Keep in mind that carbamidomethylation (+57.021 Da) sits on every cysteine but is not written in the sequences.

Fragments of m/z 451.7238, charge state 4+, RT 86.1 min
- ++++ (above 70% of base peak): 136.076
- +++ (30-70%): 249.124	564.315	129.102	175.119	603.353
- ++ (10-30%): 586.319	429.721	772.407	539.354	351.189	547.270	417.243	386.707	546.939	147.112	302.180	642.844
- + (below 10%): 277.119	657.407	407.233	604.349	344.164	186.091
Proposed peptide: FENEKNNGVAHFLER
How sure: firm, 99%
Chemical formula: C79H118N24O25
Monoisotopic mass: 1802.8700 Da
Cleavages seen: 7 of 14
Source protein: Cytochrome b-c1 complex subunit 1, mitochondrial (ucr-1, P98080)
Protein's organism: Caenorhabditis elegans
Observed mass: 1802.866 Da
Explained peaks: 175.119 (y1 +R) | 417.243 (y3 +LE) | 564.315 (y4 +F) | 351.189 (y5 2+ +H) | 772.407 (y6 +A) | 386.707 (y6 2+) | 642.844 (y11 2+) | 277.119 (b2 +FE) | 249.124 (a2)

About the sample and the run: This sample is of Caenorhabditis elegans origin. The sample: material: whole animals, neuronal proteins labelled by TurboID; genotype: pkc-1(nj3) loss of function; pan-neuronal TurboID; time: young adult; extract: streptavidin-enriched proteins, total peptides. Enzymatic digestion was performed using trypsin. MS instrument: Q Exactive HF | fragmentation: HCD.